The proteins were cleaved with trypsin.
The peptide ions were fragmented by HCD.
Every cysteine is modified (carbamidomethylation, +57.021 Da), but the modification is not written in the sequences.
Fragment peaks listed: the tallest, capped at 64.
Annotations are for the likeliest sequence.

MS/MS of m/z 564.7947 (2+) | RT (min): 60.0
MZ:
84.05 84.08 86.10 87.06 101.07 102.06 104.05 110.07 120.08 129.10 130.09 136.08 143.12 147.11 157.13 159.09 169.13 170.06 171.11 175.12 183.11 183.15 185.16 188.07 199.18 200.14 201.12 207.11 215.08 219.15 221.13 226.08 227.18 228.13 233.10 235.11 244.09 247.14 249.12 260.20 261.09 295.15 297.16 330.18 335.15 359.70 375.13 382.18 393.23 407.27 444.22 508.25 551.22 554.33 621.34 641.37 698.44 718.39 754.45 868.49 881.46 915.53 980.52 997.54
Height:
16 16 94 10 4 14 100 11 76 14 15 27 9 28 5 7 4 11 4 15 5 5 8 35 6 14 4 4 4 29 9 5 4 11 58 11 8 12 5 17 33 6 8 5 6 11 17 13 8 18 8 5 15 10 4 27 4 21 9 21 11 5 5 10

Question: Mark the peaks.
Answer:
147.11: y1
260.20: y2
407.27: y3
554.33: y4
641.37: y5
754.45: y6
868.49: y7
997.54: y8
261.09: b2
375.13: b3
129.10: y1-18
130.09: y1-17
980.52: y8-17
233.10: a2
183.11: int. IS-18
200.14: int. NI-28
201.12: int. IS
207.11: int. SF-28
226.08: int. EN-18
228.13: int. NI
235.11: int. SF
244.09: int. EN
295.15: int. FF
382.18: int. SFF
84.05: imm(E-18)
84.08: imm(K-17)
86.10: imm(L/I)
87.06: imm(N)
102.06: imm(E)
104.05: imm(M)
120.08: imm(F)

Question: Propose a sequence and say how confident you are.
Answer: MENISFFLK, 99%